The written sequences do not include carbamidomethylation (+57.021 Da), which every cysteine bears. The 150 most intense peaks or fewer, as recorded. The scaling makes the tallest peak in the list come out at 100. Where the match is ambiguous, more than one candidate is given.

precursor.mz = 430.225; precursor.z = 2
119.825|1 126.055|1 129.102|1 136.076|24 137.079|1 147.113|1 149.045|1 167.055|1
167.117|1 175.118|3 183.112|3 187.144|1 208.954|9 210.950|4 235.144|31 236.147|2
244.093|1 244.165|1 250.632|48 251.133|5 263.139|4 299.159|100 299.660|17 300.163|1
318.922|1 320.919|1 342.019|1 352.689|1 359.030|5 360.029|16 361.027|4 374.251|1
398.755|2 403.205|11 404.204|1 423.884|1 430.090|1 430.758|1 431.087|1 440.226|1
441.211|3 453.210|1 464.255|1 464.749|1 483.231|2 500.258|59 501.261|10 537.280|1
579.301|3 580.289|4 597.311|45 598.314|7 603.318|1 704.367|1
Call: YVPPGGNR
Confidence: 98%
Calculated monoisotopic mass: 858.4348 Da | Matched intensity: 84% | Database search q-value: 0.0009 | Measured neutral mass: 858.435 Da
Matched peaks: y1 (175.118), y4 (403.205), y5 (500.258), y5^2 (250.632), y6 (597.311), y6^2 (299.159), b2 (263.139), y5-NH3 (483.231), y6-NH3 (580.289), a2 (235.144), immonium Y (136.076), immonium Y 13C (137.079), a2 13C (236.147), y5^2 13C (251.133), y6^2 13C (299.660), y6^2 13C2 (300.163), y4 13C (404.204), y5 13C (501.261), y6 13C (598.314)

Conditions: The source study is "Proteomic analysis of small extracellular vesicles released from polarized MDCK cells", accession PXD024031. Organism(s): Canis lupus familiaris. Experimental condition: strain: MDCK; material: small extracellular vesicles (100,000 g pellet) from conditioned medium; medium: culture medium without fetal bovine serum. The digesting enzyme was trypsin. Source instrument: Q Exactive.